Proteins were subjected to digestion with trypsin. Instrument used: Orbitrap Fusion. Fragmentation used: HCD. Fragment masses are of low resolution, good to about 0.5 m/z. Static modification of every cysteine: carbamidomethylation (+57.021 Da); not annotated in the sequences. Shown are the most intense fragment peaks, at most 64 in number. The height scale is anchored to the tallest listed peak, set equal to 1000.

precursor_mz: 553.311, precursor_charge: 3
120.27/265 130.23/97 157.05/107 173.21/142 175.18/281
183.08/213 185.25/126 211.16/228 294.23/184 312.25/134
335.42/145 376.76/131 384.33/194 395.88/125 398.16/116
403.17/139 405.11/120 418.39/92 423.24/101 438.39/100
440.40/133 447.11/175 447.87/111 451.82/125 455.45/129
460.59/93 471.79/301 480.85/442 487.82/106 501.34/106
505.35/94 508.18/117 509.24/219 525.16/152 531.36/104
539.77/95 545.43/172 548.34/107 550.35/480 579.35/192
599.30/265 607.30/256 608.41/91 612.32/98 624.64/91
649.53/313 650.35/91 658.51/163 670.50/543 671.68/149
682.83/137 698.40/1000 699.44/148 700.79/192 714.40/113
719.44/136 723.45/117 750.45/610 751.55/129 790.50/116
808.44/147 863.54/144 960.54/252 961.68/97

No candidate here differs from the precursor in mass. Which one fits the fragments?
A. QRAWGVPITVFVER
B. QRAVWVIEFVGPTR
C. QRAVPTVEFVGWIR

Best fit: A
Matched ions (b and y): 12 for A, 4 for B and 4 for C.

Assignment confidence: confident
Marked peaks:
- 175.18: y_1
- 398.16: b_7++
- 403.17: y_3
- 471.79: y_8-H2O++
- 480.85: y_8++
- 505.35: b_9++
- 550.35: y_4
- 599.30: b_5
- 649.53: y_5
- 650.35: y_5 M+1
- 698.40: b_6
- 699.44: b_6 M+1
- 750.45: y_6
- 751.55: y_6 M+1
- 863.54: y_7
- 960.54: y_8
- 961.68: y_8 M+1